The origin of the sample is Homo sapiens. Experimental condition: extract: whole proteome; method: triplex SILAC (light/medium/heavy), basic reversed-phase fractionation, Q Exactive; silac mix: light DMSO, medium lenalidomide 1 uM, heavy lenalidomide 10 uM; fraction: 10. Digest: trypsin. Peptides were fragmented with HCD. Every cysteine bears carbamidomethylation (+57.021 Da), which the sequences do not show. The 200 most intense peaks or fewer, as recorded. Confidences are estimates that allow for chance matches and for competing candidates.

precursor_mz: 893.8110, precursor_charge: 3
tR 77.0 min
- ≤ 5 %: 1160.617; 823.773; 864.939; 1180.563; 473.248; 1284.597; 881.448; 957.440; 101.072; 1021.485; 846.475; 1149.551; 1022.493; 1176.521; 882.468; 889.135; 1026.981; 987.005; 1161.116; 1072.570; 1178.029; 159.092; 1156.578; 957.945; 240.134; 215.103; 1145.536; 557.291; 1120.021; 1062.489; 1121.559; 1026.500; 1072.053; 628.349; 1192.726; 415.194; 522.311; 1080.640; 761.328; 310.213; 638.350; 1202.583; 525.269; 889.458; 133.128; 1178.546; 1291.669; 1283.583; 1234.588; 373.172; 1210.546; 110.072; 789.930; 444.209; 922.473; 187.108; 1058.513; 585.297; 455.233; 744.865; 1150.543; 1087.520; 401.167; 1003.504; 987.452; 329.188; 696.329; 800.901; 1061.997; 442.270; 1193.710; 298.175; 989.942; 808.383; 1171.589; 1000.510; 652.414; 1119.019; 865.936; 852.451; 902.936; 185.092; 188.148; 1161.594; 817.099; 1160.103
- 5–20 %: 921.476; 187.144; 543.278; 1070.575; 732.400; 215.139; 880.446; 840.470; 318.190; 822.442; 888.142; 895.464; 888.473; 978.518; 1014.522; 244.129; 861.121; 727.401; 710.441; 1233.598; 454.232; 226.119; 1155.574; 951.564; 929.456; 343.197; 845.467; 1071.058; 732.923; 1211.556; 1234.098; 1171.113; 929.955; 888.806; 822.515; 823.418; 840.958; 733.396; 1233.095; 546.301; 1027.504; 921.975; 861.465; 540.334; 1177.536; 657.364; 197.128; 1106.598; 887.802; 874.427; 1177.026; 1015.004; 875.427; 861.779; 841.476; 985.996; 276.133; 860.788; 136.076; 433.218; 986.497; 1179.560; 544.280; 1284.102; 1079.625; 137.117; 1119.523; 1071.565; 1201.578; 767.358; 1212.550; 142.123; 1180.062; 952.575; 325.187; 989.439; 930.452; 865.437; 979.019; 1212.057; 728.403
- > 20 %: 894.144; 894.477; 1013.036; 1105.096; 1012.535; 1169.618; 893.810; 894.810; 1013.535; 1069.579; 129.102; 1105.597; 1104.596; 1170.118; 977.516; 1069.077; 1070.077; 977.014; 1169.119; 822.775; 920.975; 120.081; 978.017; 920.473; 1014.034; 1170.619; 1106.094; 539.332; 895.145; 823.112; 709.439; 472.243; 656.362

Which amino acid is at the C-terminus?
R = arginine.

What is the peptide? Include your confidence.
VDKEALALCTDRDLQEIGIPLGPR
Confidence in the match: 0.99

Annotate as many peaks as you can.
y5	539.33
y6	652.41
y7	709.44
y8	822.52
y9	951.56
y10	1079.63
y14^2+	789.93
y16^2+	920.47
y17^2+	977.01
y18^2+	1012.54
y19^2+	1069.08
y20^2+	1104.60
y21^2+	1169.12
y22^3+	822.44
y23^3+	860.79
b2	215.10
b3	343.20
b4	472.24
b5	543.28
b6	656.36
b7	727.40
b9	1000.51
b14^2+	800.90
b15^2+	864.94
b16^2+	929.46
b17^2+	986.00
b19^2+	1071.06
y5-NH3	522.31
y21-H2O^2+	1160.10
y21-NH3^2+	1160.62
b3-H2O	325.19
b4-H2O	454.23
b5-H2O	525.27
b6-H2O	638.35
a2	187.11
p-H2O^3+	887.80
p-NH3^3+	888.14
p^3+	893.81
internal DK	244.13
internal DKE	373.17
internal KEAL	442.27
internal DKEA	444.21
immonium Q	101.07
b4-H2O M+1	455.23
b4 M+1	473.25
y5 M+1	540.33
b5 M+1	544.28
b6 M+1	657.36
y7 M+1	710.44
b7 M+1	728.40
y22^3+ M+1	822.78
y22^3+ M+2	823.11
y23^3+ M+1	861.12
b15^2+ M+1	865.44
b15^2+ M+2	865.94
p-NH3^3+ M+1	888.47
p-NH3^3+ M+2	888.81
p-NH3^3+ M+3	889.14
p^3+ M+1	894.14
p^3+ M+2	894.48
p^3+ M+3	894.81
y16^2+ M+1	920.98
y16^2+ M+2	921.48
y16^2+ M+3	921.98
b16^2+ M+1	929.96
b16^2+ M+2	930.45
y9 M+1	952.58
y17^2+ M+1	977.52
y17^2+ M+2	978.02
y17^2+ M+3	978.52
b17^2+ M+1	986.50
b17^2+ M+2	987.01
y18^2+ M+1	1013.04
y18^2+ M+2	1013.54
y18^2+ M+3	1014.03
y19^2+ M+1	1069.58
y19^2+ M+2	1070.08
y19^2+ M+3	1070.58
b19^2+ M+1	1071.57
y20^2+ M+1	1105.10
y20^2+ M+2	1105.60
y20^2+ M+3	1106.09
y21-NH3^2+ M+1	1161.12
y21^2+ M+1	1169.62
y21^2+ M+2	1170.12
y21^2+ M+3	1170.62